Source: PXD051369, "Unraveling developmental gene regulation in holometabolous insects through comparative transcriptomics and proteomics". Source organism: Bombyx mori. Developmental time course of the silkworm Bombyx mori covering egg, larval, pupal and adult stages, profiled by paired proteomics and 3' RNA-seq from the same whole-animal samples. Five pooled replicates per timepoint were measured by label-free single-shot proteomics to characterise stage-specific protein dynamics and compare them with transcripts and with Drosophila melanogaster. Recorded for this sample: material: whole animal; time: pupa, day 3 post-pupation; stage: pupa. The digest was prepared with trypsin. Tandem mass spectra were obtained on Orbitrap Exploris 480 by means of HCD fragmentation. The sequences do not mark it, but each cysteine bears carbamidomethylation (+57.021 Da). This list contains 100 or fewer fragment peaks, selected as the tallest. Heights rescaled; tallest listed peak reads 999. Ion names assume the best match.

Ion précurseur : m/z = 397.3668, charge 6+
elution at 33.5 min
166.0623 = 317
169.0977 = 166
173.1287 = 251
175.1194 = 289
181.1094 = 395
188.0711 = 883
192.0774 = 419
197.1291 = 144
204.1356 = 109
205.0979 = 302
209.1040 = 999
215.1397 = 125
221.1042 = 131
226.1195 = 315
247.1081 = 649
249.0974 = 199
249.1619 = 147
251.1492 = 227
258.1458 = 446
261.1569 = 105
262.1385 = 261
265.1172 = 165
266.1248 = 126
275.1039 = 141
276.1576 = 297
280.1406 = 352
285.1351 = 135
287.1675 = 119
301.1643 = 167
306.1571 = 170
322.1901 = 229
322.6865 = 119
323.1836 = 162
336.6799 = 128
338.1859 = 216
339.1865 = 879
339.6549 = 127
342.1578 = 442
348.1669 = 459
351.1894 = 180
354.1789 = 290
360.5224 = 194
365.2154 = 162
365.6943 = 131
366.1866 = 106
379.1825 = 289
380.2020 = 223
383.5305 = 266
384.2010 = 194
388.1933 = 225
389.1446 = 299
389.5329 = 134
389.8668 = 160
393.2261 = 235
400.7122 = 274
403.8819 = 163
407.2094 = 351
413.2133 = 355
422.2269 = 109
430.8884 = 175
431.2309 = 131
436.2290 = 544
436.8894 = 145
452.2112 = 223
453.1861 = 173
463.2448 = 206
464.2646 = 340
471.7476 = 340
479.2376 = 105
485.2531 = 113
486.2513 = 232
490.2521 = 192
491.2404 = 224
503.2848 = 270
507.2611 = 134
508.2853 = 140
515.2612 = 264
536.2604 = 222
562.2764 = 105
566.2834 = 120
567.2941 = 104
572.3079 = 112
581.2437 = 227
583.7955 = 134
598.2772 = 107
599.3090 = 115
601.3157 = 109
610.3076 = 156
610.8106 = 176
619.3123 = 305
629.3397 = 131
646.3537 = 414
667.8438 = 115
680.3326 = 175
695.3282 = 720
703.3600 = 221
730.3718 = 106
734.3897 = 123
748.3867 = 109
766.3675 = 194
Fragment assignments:
205.10 y1
280.14 b3
306.16 internal-PAH
322.19 internal-AHL
336.68 b7++
339.65 y5-NH3++
342.16 y2
348.17 y5++
354.18 internal-PQQ
384.20 b12+++
393.23 b4
413.21 b13+++
436.23 b9++
436.89 b14+++
452.21 y7++
453.19 y3-NH3
464.26 b5
471.75 b10++
491.24 internal-PQQH
507.26 b11++
536.26 y9++
562.28 b18+++
567.29 b12-NH3++
581.24 y4-NH3
598.28 y4
610.31 b13-H2O++
610.81 b13-NH3++
619.31 b13++
695.33 y5
703.36 b15++
730.37 b16-NH3++
766.37 y6
Interpretation: AAHLAAHAQAAHSAPAHAPQQHW, confident, 98%
Modified residues: none
Error: +1.8 ppm
Share of listed intensity explained: 34%
Bond coverage: 17 of 22
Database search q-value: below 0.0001
From protein: Pupal cuticle protein (PCP, P42852)
Residues: 231-253
Neutral mass: 2378.157 Da